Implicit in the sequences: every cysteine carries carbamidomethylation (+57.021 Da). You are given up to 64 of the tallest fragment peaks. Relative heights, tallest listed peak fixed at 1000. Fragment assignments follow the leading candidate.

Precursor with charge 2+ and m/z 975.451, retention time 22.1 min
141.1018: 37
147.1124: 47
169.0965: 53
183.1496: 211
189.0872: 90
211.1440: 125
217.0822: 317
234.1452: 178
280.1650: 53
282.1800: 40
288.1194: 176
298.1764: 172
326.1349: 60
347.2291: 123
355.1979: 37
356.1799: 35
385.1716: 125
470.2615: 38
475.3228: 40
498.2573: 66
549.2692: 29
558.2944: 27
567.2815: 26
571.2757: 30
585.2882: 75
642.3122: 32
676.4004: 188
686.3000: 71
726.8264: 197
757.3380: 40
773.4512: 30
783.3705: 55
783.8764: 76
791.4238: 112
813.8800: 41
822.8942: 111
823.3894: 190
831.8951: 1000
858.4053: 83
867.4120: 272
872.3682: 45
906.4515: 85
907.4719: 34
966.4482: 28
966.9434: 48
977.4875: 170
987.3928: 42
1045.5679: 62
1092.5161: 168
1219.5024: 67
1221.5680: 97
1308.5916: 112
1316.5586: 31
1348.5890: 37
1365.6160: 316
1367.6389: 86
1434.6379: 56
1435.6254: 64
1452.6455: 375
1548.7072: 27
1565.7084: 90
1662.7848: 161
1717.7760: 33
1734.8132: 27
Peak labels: {"147.1124": "y1+ +K", "234.1452": "y2+ +S", "347.2291": "y3+ +L", "475.3228": "y4+ +K", "676.4004": "y6+ +SN", "791.4238": "y7+ +D", "906.4515": "y8+ +D", "977.4875": "y9+ +A", "1092.5161": "y10+ +D", "1221.5680": "y11+ +E", "1308.5916": "y12+ +S", "1365.6160": "y13+ +G", "1452.6455": "y14+ +S", "726.8264": "y14++", "783.3705": "y15++ +L", "1662.7848": "y16+ +P", "831.8951": "y16++", "867.4120": "y17++ +A", "217.0822": "b2+ +SE", "288.1194": "b3+ +A", "385.1716": "b4+ +P", "498.2573": "b5+ +L", "585.2882": "b6+ +S", "642.3122": "b7+ +G", "1348.5890": "y13-NH3+", "1434.6379": "y14-H2O+", "1435.6254": "y14-NH3+", "1548.7072": "y15-NH3+", "822.8942": "y16-H2O++", "823.3894": "y16-NH3++", "858.4053": "y17-H2O++", "567.2815": "b6-H2O+", "189.0872": "a2+", "470.2615": "a5+", "966.4482": "parent-H2O++", "966.9434": "parent-NH3++", "141.1018": "int. AP-CO", "169.0965": "int. AP", "183.1496": "int. PL-CO", "211.1440": "int. PL", "280.1650": "int. PLS-H2O", "282.1800": "int. APL", "298.1764": "int. PLS", "355.1979": "int. PLSG", "571.2757": "int. PLSGSE", "783.8764": "y15++ 13C"}
Peptide candidates:
1. SEAPLSGSEDADDSNKLSK	99%
Mods: none; Calculated monoisotopic mass: 1948.8862 Da; Share of listed intensity explained: 88%; Backbone bonds with an ion: 16 of 18; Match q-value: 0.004; Termini: one end was not made by the enzyme; Order not fixed by the main ion series: S1-E2, S14-N15

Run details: The sample derives from Mus musculus. Sample conditions: strain: B16F10; material: cells; genotype: stable expression of TurboID-MFN2; extract: streptavidin pull-down of biotinylated proteins. The digest was prepared with trypsin. The instrument was Q Exactive, and the fragmentation method was HCD.